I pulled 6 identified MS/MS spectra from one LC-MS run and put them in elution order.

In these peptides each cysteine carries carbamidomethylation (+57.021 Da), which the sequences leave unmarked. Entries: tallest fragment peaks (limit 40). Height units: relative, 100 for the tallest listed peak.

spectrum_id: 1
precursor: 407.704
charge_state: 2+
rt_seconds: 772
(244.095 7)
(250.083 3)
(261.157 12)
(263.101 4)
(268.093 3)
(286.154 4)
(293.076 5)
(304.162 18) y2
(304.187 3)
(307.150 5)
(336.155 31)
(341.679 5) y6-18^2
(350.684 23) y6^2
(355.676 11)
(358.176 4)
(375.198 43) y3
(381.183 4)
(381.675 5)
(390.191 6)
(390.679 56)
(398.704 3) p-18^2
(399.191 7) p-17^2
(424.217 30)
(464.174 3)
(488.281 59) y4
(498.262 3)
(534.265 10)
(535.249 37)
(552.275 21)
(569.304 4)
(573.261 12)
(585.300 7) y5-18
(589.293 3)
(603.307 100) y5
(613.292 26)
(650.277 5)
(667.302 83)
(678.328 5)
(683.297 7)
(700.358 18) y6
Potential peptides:
1. NPDLAER	99%
Probably co-isolated: FDQYGGK (2+, m/z 407.69): 261.157 (y3), 263.101 (b2), 424.217 (y4), 552.275 (y5), 667.302 (y6)

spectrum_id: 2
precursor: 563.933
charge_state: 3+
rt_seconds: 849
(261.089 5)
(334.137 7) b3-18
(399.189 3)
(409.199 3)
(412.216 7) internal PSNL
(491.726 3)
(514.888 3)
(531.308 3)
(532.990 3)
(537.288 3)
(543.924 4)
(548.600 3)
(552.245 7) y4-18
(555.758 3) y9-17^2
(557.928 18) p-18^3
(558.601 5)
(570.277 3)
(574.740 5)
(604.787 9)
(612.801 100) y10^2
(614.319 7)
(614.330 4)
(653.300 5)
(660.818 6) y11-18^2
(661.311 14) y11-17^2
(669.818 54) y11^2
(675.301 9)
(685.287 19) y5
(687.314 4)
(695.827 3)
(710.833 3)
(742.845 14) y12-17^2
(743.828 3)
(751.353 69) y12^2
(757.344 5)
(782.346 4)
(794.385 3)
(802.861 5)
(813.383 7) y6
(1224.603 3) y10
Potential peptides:
1. STYNPSNLKDEEHR	90%

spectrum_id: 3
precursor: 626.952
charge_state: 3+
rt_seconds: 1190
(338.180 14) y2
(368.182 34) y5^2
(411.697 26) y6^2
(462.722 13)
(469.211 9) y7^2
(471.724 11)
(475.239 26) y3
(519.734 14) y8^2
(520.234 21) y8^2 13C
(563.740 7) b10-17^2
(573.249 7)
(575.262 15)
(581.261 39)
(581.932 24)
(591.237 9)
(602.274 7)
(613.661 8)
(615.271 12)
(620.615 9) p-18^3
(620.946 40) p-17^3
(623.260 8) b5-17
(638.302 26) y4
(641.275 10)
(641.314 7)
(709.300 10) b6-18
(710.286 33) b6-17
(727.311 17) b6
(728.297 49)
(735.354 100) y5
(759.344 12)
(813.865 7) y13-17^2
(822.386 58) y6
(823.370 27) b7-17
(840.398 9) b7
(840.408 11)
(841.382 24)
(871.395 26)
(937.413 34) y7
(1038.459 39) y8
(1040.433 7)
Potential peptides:
1. HPQYNSITDSPYHYR as its M+1 isotope	90%

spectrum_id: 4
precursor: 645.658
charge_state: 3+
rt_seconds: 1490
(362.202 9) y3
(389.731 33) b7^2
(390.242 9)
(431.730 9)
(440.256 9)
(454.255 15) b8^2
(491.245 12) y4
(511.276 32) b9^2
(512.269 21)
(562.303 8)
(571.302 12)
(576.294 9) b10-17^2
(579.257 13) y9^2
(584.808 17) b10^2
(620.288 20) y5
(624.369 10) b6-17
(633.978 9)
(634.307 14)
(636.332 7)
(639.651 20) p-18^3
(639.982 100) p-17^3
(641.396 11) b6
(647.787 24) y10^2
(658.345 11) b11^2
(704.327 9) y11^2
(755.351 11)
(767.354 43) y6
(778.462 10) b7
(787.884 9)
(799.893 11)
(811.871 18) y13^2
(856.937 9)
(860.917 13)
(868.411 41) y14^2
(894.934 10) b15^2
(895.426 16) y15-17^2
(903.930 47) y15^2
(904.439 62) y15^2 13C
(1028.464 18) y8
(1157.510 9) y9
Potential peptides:
1. KALNTLHENFFEENTK	99%

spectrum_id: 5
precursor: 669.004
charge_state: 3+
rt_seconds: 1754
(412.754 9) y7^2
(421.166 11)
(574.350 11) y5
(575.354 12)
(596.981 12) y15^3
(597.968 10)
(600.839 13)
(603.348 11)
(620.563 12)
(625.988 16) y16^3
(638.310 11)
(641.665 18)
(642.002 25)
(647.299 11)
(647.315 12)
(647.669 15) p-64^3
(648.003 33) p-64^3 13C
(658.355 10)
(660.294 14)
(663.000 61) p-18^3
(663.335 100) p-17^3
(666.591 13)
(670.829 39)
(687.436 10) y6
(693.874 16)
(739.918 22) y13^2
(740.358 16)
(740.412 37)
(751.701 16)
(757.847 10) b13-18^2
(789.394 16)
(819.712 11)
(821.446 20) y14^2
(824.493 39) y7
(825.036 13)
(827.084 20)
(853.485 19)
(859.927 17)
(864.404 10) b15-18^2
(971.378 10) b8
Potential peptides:
1. ESM[Oxidation]YSDKNPLHLTNVLK	90%

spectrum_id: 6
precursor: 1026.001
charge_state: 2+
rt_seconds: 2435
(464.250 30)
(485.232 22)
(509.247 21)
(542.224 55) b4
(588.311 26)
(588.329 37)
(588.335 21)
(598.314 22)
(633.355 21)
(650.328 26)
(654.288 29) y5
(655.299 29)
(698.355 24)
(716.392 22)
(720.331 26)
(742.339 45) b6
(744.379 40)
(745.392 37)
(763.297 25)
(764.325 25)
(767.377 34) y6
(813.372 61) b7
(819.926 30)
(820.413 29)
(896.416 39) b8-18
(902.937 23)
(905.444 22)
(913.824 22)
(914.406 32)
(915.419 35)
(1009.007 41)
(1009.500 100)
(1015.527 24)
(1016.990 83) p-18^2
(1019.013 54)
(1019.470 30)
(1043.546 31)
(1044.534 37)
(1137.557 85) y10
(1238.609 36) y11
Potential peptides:
1. YSYQSLATPSSVIDFNMK	90%

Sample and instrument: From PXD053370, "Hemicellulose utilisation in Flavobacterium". The sample under study is from Flavobacterium sp. F52. Sample conditions: strain: DSM2064 (UW101); material: whole cells; medium: minimal A medium with xyloglucan. Digestion was done with trypsin. The mass spectrometer used for acquisition was Orbitrap Fusion.